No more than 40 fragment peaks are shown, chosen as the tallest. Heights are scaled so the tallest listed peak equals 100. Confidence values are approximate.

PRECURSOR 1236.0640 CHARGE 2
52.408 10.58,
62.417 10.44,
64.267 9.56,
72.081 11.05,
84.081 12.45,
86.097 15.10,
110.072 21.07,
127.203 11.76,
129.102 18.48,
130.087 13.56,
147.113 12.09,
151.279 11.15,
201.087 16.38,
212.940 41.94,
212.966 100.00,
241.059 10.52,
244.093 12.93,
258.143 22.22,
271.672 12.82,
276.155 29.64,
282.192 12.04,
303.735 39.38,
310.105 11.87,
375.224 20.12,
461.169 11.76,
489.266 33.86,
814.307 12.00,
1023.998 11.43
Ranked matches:
* EMAEMGVHNVQEAIDQAENVEK (prob. 60%)
Marked peaks: {"immonium V": 72.081, "immonium K-NH3": 84.081, "immonium L/I": 86.097, "immonium H": 110.072, "y1-H2O": 129.102, "y1-NH3": 130.087, "y1": 147.113, "y2-H2O": 258.143, "y2": 276.155, "y3": 375.224, "b4": 461.169, "y4": 489.266}

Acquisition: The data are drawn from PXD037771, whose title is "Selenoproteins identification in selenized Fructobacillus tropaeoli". Origin (species): Fructobacillus tropaeoli. Conditions of this sample: strain: CRL 2034; material: cell-free extract; medium: MRSf; time: 24 h growth; extract: size-exclusion chromatography selenium peak fraction, trypsin digest. Enzyme: trypsin. Fragmentation by HCD; spectra measured on Q Exactive HF.